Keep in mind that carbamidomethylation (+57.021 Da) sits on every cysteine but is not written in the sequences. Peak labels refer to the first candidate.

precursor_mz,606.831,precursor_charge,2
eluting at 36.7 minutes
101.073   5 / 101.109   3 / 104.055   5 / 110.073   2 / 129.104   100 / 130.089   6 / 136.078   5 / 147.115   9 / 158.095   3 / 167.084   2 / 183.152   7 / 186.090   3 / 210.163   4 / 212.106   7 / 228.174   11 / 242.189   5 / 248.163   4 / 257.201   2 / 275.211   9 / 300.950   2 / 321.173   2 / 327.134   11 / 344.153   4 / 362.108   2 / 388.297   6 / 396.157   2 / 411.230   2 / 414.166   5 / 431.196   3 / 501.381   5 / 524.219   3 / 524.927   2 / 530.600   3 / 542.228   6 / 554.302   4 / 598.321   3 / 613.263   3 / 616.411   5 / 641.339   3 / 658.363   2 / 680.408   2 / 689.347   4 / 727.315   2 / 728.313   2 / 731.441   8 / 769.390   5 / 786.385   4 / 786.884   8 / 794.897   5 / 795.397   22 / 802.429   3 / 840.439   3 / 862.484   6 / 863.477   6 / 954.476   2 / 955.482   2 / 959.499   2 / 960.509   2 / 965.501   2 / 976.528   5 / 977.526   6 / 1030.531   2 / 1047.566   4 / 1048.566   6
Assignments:
147.115: y1 +K
248.163: y2 +T
411.230: y3 +Y
680.408: y6 +GVL
689.347: b7
802.429: b8 +L
965.501: b9 +Y
129.104: y1-18
130.089: y1-17
598.321: precursor-17(2+)
101.073: imm(Q)
101.109: imm(K)
110.073: imm(H)
136.078: imm(Y)
Ranking:
- [Gln->pyro-Glu]-QVANHGVLYTK (prob. 90%)
Elemental formula: C55H85N15O16; Theoretical neutral mass: 1211.6299 Da; Matched intensity: 40%; Cleavages seen: 5 of 10; Observed mass: 1211.647 Da
Likely also present: KVPNDSQANMDDILKK, charge 3, m/z 605.99; its peaks: b2 228.174, y2 275.211, y3 388.297, y4 501.381, b5 554.302, y5 616.411, b6 641.339, y6 731.441, b7 769.390, b8 840.439, y7 862.484, b9 954.476, y8 976.528, y9 1047.566

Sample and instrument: Conditions of this sample: material: bacterial cells; medium: meat simulation medium; time: exponential growth phase. Proteolysis was carried out with trypsin. Mass spectrometer Q Exactive HF-X, fragmentation HCD.